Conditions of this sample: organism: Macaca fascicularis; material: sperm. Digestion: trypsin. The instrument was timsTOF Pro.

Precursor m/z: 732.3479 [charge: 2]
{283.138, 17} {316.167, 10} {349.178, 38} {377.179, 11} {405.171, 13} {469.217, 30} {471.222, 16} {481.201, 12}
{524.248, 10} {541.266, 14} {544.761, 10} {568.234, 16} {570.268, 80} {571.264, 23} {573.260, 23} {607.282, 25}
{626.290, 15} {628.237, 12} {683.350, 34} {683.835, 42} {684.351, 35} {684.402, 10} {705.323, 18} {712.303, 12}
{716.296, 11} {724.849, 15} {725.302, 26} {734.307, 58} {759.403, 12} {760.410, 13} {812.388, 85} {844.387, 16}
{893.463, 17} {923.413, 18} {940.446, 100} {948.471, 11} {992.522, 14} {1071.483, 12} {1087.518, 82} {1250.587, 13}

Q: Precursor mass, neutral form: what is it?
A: 1462.681 Da, which is the difference m/z − 1.00728 multiplied by 2.

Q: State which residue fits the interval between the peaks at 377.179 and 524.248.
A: The gap is 147.069, which matches phenylalanine (F), residue mass 147.068.

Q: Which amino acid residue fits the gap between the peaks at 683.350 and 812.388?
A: Taking the difference yields 129.038, in agreement with glutamate (E), residue mass 129.043.

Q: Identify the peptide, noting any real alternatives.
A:
* AAAYFQELTMYR 0.99

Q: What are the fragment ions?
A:
377.179  b4
405.171  int. FQE
469.217  y3
524.248  b5
568.234  int. YFQE
570.268  y4
683.350  y5
812.388  y6
923.413  y7-NH3
940.446  y7
1087.518  y8
1250.587  y9